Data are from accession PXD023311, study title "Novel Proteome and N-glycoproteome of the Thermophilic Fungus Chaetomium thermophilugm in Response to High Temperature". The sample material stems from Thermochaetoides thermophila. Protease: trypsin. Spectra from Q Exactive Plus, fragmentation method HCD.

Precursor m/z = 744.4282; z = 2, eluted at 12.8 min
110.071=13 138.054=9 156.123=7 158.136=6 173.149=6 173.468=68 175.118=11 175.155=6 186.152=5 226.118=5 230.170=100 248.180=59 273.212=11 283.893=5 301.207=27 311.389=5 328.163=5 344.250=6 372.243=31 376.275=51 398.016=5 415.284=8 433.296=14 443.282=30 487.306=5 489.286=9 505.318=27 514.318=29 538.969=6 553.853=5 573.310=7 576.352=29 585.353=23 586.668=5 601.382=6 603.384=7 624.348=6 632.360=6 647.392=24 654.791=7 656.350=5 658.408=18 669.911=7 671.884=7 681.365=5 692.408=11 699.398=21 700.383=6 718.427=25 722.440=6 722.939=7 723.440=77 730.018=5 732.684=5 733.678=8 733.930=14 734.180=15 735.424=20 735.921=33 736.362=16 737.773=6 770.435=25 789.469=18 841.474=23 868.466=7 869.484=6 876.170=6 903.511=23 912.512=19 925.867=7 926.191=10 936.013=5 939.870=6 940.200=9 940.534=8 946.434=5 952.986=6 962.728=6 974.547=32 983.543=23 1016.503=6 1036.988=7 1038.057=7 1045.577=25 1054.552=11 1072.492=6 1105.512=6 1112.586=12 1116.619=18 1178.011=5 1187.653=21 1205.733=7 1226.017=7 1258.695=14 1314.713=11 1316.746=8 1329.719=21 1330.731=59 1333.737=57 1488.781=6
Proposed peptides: {"[TMT6plex]-AAAAANAAAAEK[TMT6plex]": "99%"}
Mods: a TMT 6/10/11-plex tag on the N-terminus and a TMT 6/10/11-plex tag on K12 | Formula: C58[13C]8H112N16[15N]2O20 | Error: -6.1 ppm | Cleavages seen: 11 of 11 | Precursor neutral mass: 1486.842 Da
Matched peaks: cleaved tag at 230.170; y1 at 376.275; precursor-NH3²⁺ at 735.921; y8 at 974.547; b2 at 372.243; b3 at 443.282; b4 at 514.318; y3 at 576.352; b1 at 301.207; y2 at 505.318; b7 at 770.435; y9 at 1045.577; y5 at 718.427; y4 at 647.392; b5 at 585.353; b10 at 983.543; b8 at 841.474; y7 at 903.511; b6 at 699.398; y11 at 1187.653; precursor-H2O²⁺ at 735.424; b9 at 912.512; y6 at 789.469; y10 at 1116.619; b11 at 1112.586; a1 at 273.212; a3 at 415.284; a2 at 344.250; AAAN internal at 328.163; y2-H2O at 487.306